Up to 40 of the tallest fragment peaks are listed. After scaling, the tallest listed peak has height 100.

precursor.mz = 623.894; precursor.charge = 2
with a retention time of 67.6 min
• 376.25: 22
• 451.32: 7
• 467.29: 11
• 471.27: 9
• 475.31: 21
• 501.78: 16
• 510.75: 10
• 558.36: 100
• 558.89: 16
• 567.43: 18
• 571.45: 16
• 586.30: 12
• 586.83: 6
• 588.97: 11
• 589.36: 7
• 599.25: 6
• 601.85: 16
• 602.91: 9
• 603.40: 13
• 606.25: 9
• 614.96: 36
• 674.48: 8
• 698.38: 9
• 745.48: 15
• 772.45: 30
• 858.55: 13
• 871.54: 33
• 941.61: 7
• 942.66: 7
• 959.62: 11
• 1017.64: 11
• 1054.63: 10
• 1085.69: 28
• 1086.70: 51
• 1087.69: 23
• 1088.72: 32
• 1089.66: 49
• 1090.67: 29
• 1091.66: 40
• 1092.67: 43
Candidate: (+304.21)-AVGAAALTLR
How sure: 99%
Formula: C49[13C]7H100N14[15N]2O15
Taxon: Streptomyces formicae
Peak annotations: b1 at 376.25; b2 at 475.31; b4 at 603.40; parent-18^2 at 614.96; b5 at 674.48; y7-17 at 698.38; b6 at 745.48; y8 at 772.45; b7 at 858.55; y9 at 871.54; b8-18 at 941.61; b8 at 959.62; b9-18 at 1054.63

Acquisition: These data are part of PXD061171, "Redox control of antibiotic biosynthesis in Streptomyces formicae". The biological source of the sample is Streptomyces formicae. Sample details: material: whole-cell biomass; medium: SFM agar; time: 5 days growth. Digestion of the proteins employed trypsin. Instrument and fragmentation method: Orbitrap Eclipse, CID. Low-resolution MS/MS; allow 0.5 m/z on fragment masses.